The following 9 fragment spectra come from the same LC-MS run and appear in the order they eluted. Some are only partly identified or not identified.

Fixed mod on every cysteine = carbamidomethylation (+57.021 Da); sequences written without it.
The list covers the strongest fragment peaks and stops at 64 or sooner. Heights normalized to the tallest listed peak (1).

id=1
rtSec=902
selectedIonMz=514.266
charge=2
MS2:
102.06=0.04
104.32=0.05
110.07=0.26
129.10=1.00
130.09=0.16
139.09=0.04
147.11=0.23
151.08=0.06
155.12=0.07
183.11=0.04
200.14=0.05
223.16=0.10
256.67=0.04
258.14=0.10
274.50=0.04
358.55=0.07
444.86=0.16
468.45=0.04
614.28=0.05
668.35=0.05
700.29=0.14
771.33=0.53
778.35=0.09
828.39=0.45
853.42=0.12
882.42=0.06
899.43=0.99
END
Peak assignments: y1-H2O = 129.10, y8 = 899.43, y7 = 828.39, y1 = 147.11, y1-NH3 = 130.09, b2 = 200.14, y6 = 668.35, b2-NH3 = 183.11
Best hit: KACVAVTEK with a sodium ion in place of a proton (+21.982 Da); the site is not settled
Probability correct: 0.90
Neutral mass: 1026.517 Da

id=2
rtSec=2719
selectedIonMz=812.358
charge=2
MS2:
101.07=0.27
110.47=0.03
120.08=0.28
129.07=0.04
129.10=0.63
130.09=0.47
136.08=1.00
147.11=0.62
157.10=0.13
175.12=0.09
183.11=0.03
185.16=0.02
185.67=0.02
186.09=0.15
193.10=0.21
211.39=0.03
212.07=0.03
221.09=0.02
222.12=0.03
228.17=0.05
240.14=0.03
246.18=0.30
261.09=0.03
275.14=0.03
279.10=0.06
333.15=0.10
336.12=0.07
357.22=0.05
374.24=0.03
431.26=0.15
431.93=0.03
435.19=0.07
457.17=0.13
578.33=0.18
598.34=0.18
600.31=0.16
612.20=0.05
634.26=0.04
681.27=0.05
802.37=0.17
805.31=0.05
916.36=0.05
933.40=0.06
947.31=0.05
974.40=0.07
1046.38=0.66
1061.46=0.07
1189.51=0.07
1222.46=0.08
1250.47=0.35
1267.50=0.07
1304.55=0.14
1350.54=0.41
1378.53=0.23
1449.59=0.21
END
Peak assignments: imm(Y) = 136.08, b9 = 1046.38, a2 = 129.10, y1 = 147.11, y1-NH3 = 130.09, a12 = 1350.54, b11 = 1250.47, y2 = 246.18, imm(F) = 120.08, imm(Q) = 101.07, b12 = 1378.53, y12-H2O = 1449.59, GY-CO internal = 193.10, y5 = 578.33, y7 = 802.37, y4 = 431.26, GQ internal = 186.09, y11 = 1304.55, b2 = 157.10, FGQ internal = 333.15, GYD internal = 336.12, y9 = 1061.46, y10 = 1189.51, b4 = 435.19, YD internal = 279.10, y8 = 933.40, y3-NH3 = 357.22, y2-H2O = 228.17, b7-NH3 = 805.31, y3 = 374.24, GY internal = 221.09
Best hit: VGYDQQMSDFGQVK and a sodium ion in place of a proton (+21.982 Da), position not fixed by the fragments
Probability correct: 0.90
Neutral mass: 1622.701 Da

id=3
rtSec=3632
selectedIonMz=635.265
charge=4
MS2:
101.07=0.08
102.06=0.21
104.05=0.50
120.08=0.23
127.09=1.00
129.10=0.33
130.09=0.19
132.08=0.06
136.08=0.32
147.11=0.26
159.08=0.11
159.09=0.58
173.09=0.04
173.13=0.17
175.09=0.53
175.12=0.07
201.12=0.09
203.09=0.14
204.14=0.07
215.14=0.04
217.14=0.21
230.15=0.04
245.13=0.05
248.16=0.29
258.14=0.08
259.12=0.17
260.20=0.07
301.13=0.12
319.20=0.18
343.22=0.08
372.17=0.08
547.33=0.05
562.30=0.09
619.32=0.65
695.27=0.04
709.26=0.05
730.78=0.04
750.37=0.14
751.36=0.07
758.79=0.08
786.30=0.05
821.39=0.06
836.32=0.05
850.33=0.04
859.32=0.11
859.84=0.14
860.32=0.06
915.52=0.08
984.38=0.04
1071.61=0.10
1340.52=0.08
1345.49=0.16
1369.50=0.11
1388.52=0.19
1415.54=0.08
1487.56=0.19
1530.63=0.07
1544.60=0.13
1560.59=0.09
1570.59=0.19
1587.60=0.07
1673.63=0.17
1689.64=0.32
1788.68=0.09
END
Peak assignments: y6 = 619.32, imm(W) = 159.09, a2 = 175.09, imm(M) = 104.05, y1-H2O = 129.10, y2 = 248.16, y1 = 147.11, imm(E) = 102.06, y1-NH3 = 130.09, b15 = 1487.56, b16-H2O = 1570.59, y3 = 319.20, b13 = 1345.49, b2 = 203.09, WN internal = 301.13, TG internal = 159.08, y5 = 562.30, b18 = 1788.68, WNA internal = 372.17, y8 = 821.39, y2-H2O = 230.15, AT internal = 173.09
Best hit: AMTGTDGSTWNANAATEAMGGWATK and a calcium ion in place of two protons (+37.947 Da), position not fixed by the fragments
Probability correct: 0.40
Next best: another sequence or form, 0.60
Neutral mass: 2537.031 Da

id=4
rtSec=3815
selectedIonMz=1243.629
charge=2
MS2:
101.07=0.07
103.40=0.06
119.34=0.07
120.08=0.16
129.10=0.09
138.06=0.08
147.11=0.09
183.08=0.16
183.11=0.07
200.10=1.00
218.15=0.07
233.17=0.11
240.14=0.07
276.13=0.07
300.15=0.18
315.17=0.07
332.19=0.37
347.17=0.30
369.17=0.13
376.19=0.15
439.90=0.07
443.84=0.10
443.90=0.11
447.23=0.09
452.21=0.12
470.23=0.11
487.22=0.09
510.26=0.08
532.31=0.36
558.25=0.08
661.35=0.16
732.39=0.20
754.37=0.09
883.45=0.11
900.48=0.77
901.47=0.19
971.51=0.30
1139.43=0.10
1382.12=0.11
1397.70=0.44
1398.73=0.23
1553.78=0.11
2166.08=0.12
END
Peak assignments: b2 = 200.10, y9 = 900.48, y3 = 332.19, y5 = 532.31, b3 = 347.17, y10 = 971.51, y7 = 732.39, LDA internal = 300.15, imm(F) = 120.08, b2-NH3 = 183.08, y6 = 661.35, FLD internal = 376.19, EAPA internal = 369.17, PAAET internal = 470.23, y9-NH3 = 883.45, y1 = 147.11, y1-H2O = 129.10, b5-NH3 = 558.25, APA internal = 240.14, y3-NH3 = 315.17, imm(Q) = 101.07, QF internal = 276.13, y2 = 218.15
Best hit: AQFLDALNDTPSLEAPAAETVNAK
Probability correct: 0.90
Molecular formula: C108H172N28O39
Neutral mass: 2485.243 Da
Stretches of unproven order: A1-Q2, L4-E14, P16-A17, T20-V21

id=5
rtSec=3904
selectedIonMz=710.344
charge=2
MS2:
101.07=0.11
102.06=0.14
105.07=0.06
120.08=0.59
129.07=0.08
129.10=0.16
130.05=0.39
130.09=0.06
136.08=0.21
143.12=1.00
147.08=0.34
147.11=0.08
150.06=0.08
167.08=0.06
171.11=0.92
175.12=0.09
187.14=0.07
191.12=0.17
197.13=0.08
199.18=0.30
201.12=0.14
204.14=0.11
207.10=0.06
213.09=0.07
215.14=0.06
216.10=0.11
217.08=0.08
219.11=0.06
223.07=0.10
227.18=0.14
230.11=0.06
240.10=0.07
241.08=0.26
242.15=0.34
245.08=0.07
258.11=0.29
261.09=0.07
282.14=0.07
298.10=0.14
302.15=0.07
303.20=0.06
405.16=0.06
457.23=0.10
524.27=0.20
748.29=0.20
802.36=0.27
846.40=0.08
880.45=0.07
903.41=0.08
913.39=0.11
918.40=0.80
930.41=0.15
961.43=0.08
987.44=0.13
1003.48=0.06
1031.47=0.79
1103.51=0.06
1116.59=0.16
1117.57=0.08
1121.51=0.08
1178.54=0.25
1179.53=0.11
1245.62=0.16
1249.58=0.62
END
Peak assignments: a2 = 143.12, b2 = 171.11, y8 = 1031.47, y10 = 1249.58, imm(F) = 120.08, y1-NH3 = 130.05, b3 = 242.15, y1 = 147.08, II-CO internal = 199.18, y6 = 802.36, y9 = 1178.54, imm(Y) = 136.08, y4 = 524.27, AF-CO internal = 191.12, y7 = 930.41, II internal = 227.18, y2 = 298.10, y7-NH3 = 913.39, imm(Q) = 101.07, y1-H2O = 129.07, AF internal = 219.11, TQ internal = 230.11
Best hit: AVAFTQYDIIEQ with a sodium ion in place of a proton (+21.982 Da); the site is not settled
Probability correct: 0.90
Neutral mass: 1418.673 Da

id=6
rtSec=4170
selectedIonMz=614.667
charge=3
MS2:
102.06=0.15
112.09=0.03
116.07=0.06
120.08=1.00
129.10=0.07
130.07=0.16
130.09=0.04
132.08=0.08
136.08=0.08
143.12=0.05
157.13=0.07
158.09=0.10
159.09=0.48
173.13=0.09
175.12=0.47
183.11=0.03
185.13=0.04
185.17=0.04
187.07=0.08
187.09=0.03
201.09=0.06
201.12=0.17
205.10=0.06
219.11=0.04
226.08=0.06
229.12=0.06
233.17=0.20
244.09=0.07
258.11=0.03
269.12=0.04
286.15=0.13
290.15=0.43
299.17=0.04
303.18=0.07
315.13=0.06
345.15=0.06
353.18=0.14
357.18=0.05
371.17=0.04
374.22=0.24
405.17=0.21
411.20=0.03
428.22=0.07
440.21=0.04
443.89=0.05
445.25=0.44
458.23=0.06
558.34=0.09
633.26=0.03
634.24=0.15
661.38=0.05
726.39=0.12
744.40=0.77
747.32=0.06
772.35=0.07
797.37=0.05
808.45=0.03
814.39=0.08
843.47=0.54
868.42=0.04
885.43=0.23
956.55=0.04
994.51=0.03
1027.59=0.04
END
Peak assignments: y7 = 744.40, y8 = 843.47, y1 = 175.12, y4 = 445.25, y3 = 374.22, b9 = 885.43, b2 = 201.12, imm(E) = 102.06, y2-NH3 = 286.15, y7-H2O = 726.39, y1-NH3 = 158.09, y5 = 558.34, a2 = 173.13, b8 = 814.39, GE internal = 187.07, AL-CO internal = 157.13, EN internal = 244.09, y2 = 303.18, VE internal = 229.12, b5 = 458.23, ENA internal = 315.13, EA internal = 201.09, EN-H2O internal = 226.08, b8-NH3 = 797.37, NAL internal = 299.17, AL internal = 185.13, b5-H2O = 440.21, y10 = 1027.59, y9 = 956.55, imm(R-NH3) = 112.09, b2-H2O = 183.11, GEA internal = 258.11
Best hit: LSGEALENALVEGLAAQR isolated at M+1
Probability correct: 0.99
Molecular formula: C78H133N23O28
Neutral mass: 1840.979 Da (M+1 peak)
Stretches of unproven order: L1-S2, G3-A5, L6-N8, E12-G13

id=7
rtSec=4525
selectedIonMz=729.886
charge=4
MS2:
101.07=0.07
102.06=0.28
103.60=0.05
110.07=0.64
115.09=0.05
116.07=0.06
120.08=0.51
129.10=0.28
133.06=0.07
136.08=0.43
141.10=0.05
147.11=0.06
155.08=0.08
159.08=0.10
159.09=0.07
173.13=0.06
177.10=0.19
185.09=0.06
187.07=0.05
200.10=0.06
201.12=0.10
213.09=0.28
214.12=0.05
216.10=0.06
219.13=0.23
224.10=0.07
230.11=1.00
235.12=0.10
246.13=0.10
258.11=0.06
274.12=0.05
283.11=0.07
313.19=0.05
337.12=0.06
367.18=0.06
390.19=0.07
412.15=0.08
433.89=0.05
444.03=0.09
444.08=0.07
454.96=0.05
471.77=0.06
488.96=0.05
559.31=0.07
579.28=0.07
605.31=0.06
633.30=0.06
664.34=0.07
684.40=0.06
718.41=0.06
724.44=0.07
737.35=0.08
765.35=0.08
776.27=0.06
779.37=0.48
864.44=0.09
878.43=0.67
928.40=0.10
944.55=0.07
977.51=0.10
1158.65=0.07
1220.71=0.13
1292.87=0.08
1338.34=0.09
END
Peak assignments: none made
Best hit: unknown
Neutral mass: 2915.515 Da

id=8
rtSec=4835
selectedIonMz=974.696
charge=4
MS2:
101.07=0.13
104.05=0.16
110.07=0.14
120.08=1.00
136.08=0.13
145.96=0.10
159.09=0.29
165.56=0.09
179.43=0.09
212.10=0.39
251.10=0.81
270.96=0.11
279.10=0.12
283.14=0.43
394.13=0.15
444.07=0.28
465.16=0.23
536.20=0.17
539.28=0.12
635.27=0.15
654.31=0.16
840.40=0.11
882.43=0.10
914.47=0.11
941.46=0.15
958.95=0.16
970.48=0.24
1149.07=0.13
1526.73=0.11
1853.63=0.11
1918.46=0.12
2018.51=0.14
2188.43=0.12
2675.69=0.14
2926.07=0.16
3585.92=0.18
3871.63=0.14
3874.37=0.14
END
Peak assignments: imm(F) = 120.08, a2 = 251.10, PNA internal = 283.14, PN internal = 212.10, y3-H2O^2 = 159.09, b4 = 465.16, b5 = 536.20, y6 = 654.31, imm(M) = 104.05, y9 = 941.46, b3 = 394.13, b6 = 635.27, imm(H) = 110.07, imm(Y) = 136.08, b2 = 279.10, y5 = 539.28, y8 = 840.40
Best hit: DYDAAVIATGHCGFGMGATPNAIANMEAFTSVN[+0.9840]GFSTK isolated at M+1
Probability correct: 0.60
Next best: another sequence or form, 0.40
Neutral mass: 3894.755 Da (M+1 peak)

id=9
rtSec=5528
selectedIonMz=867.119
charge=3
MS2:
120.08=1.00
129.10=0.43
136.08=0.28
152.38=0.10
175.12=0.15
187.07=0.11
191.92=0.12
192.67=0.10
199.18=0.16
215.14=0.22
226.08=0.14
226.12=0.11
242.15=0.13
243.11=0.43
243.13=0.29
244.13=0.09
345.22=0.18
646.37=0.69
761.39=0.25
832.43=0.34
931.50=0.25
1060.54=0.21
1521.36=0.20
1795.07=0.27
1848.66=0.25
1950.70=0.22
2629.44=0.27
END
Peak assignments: y6 = 646.37, y8 = 832.43, b2 = 243.13, y7 = 761.39, y9 = 931.50, a2 = 215.14, y10 = 1060.54, y3 = 345.22, y1 = 175.12
Best hit: IEN[+0.9840]QEGVDAIDKILEVADGIMVAR
Probability correct: 0.60
Next best: IENQ[+0.9840]EGVDAIDKILEVADGIMVAR, 0.15; IENQEGVDAIDKILEVADGIMVAR isolated at M+1, 0.15
Deamidation and a 13C precursor both add about 1 Da.
Neutral mass: 2598.335 Da

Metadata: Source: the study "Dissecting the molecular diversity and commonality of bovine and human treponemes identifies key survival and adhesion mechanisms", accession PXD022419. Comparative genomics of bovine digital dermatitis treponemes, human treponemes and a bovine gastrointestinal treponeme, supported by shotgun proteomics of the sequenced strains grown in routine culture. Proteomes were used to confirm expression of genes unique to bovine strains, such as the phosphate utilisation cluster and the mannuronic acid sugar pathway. Sample details: material: cell pellet. Digest: trypsin. The mass spectrometer was Q Exactive.